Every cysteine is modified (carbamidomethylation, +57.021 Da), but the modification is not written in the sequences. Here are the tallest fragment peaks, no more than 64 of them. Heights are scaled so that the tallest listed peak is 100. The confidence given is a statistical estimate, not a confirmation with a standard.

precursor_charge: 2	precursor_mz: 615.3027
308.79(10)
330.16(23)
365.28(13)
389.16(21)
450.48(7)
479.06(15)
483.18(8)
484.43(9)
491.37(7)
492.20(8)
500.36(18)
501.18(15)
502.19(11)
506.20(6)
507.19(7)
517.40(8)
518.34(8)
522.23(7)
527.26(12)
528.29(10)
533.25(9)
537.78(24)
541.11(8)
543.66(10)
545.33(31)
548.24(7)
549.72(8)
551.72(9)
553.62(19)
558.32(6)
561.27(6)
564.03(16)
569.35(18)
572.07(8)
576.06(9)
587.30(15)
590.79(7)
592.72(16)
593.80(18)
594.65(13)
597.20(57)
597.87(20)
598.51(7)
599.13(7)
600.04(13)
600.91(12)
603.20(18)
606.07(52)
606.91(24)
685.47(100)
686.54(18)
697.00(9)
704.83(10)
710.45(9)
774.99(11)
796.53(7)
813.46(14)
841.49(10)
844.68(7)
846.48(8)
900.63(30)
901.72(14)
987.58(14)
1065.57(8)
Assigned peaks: [(517.40, "y4"), (685.47, "y6 +PA"), (813.46, "y7 +Q"), (900.63, "y8 +S"), (330.16, "b3 +DDV"), (545.33, "b5 +SQ"), (841.49, "b8 +PAQ"), (796.53, "y7-17"), (491.37, "y9-18^2"), (527.26, "b5-18"), (1065.57, "b10-18"), (389.16, "y3 or a4"), (500.36, "y4-17 or y9^2"), (606.07, "p-18^2"), (686.54, "y6+i"), (901.72, "y8+i")]
ID: DDVSQPAQELK
Estimated confidence: 99%
Modifications: none | Calculated monoisotopic mass: 1228.5935 Da | Share of listed intensity explained: 39% | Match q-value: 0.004 | Residues whose order the peaks leave open: D1-V3, P6-A7, E9-K11

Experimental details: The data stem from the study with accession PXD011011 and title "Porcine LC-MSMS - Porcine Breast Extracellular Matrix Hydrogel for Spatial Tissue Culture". The analysed material came from Sus scrofa domesticus. The sample: material: decellularized breast fatty tissue extracellular matrix. The peptides result from digestion with trypsin. Recorded on LTQ Orbitrap Elite. Fragment m/z values are accurate only to about 0.5.